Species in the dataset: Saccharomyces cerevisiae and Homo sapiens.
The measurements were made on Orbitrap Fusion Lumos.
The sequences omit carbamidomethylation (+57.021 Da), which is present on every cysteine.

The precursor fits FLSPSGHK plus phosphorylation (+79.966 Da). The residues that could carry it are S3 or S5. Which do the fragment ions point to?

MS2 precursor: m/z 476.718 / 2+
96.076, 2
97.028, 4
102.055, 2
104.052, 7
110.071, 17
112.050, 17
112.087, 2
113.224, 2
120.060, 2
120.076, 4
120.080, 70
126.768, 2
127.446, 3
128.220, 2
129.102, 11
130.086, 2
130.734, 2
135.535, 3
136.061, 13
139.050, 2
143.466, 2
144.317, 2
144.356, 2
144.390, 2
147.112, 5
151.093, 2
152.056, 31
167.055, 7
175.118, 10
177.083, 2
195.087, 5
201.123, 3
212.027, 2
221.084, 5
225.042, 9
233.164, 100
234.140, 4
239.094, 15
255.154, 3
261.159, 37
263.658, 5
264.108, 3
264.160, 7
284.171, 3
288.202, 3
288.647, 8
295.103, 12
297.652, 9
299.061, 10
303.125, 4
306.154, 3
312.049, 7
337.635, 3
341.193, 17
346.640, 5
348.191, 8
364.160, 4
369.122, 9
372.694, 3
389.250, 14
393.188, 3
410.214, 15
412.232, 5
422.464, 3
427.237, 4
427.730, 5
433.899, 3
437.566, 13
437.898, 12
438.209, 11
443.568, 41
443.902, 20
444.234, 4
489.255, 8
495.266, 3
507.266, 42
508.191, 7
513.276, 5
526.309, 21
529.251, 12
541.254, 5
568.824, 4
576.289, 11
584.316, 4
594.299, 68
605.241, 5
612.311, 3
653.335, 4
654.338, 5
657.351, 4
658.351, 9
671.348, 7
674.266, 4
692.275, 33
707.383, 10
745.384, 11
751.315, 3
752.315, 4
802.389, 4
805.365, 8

The modification resides on S5; written in full, FLSPS[Phospho]GHK. S5 accounts for b3 at 348.191, y4 at 508.191 and y5 at 605.241, which S3 cannot do.

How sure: very strong, 99%
Peak assignments:
- H immonium, 110.071
- F immonium, 120.080
- y1-18, 129.102
- y1-17, 130.086
- y1, 147.112
- internal GH, 195.087
- internal LS, 201.123
- a2, 233.164
- b2, 261.159
- y2, 284.171
- y6-98^2, 297.652
- y5^2, 303.125
- y6-18^2, 337.635
- y3, 341.193
- y6^2, 346.640
- b3, 348.191
- y4-98, 410.214
- b4-18, 427.237
- prec-98^2, 427.730
- y5-98, 507.266
- y4, 508.191
- y6-98, 594.299
- y5, 605.241
- y6-18, 674.266
- y6, 692.275
- y7-98, 707.383
- y7, 805.365